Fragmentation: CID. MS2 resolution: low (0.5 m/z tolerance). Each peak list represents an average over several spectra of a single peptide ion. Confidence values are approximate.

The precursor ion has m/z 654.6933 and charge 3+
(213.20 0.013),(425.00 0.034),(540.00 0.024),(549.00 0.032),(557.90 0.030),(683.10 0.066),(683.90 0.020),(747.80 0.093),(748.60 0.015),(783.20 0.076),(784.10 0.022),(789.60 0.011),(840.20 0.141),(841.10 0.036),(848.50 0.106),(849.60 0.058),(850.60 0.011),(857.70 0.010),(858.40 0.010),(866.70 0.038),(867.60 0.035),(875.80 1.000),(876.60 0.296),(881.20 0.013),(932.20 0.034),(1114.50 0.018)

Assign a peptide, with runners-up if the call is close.
VIANAEGTRTTPSVVAFTK
Assignment confidence: 99%

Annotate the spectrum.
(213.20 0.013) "b2",(425.00 0.034) "y8 2+",(540.00 0.024) "unknown",(549.00 0.032) "b11-H2O 2+",(557.90 0.030) "b11 2+",(683.10 0.066) "y13 2+",(683.90 0.020) "unknown",(747.80 0.093) "y14 2+",(748.60 0.015) "unknown",(783.20 0.076) "y15 2+",(784.10 0.022) "unknown",(789.60 0.011) "unknown",(840.20 0.141) "y16 2+",(841.10 0.036) "unknown",(848.50 0.106) "y8",(849.60 0.058) "y8 M+1",(850.60 0.011) "unknown",(857.70 0.010) "unknown",(858.40 0.010) "unknown",(866.70 0.038) "y17-H2O 2+",(867.60 0.035) "unknown",(875.80 1.000) "y17 2+",(876.60 0.296) "unknown",(881.20 0.013) "unknown",(932.20 0.034) "y18 2+",(1114.50 0.018) "b11"

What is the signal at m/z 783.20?
The ion y15 2+ accounts for m/z 783.20: the last 15 residues (AEGTRTTPSVVAFTK), charge 2+.